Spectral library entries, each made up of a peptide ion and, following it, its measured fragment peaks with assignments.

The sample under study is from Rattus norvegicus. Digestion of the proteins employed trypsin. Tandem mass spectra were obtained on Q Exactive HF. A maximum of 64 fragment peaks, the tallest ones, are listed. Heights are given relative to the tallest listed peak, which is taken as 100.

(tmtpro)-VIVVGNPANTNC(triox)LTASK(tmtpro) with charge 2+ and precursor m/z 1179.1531
138.055[3], 204.087[2], 230.170[6], 233.180[2]
305.214[10] = tag ion, 376.288[12] = a1, 388.288[4], 403.280[2]
404.283[47] = b1, 450.317[2], 451.320[40] = y1, 489.372[3] = a2
502.331[2], 516.363[2], 517.367[47] = b2, 520.342[3] = y2-H2O
537.350[4], 538.352[82] = y2, 588.441[5] = a3, 591.379[3] = y3-H2O
608.387[3], 609.389[54] = y3, 615.431[3], 616.435[55] = b3
649.225[2] = int PANTNC(triox), 687.509[3] = a4, 692.427[8] = y4-H2O, 709.435[5]
710.437[100] = y4, 714.502[2], 715.504[51] = b4, 772.525[19] = b5
805.510[7] = y5-H2O, 822.520[2], 823.521[46] = y5, 828.317[2]
841.547[3], 858.573[12] = a6, 885.566[3], 886.568[62] = b6
892.542[2], 956.504[2] = y6-H2O, 974.516[4] = y6, 983.621[4] = b7
1026.663[2] = a8, 1037.632[5] = b8-NH3, 1054.658[11] = b8, 1140.706[2] = a9
1168.702[8] = b9, 1269.750[5] = b10, 1355.800[2] = a11, 1365.782[2] = b11-H2O
1366.768[4] = b11-NH3, 1383.792[14] = b11, 1408.821[2], 1409.809[4]
1426.834[10], 1435.798[2], 1451.812[8], 1454.712[2] = y11-NH3
1471.737[4] = y11, 1548.872[3], 1565.898[7], 2357.235[3]
How sure: 90%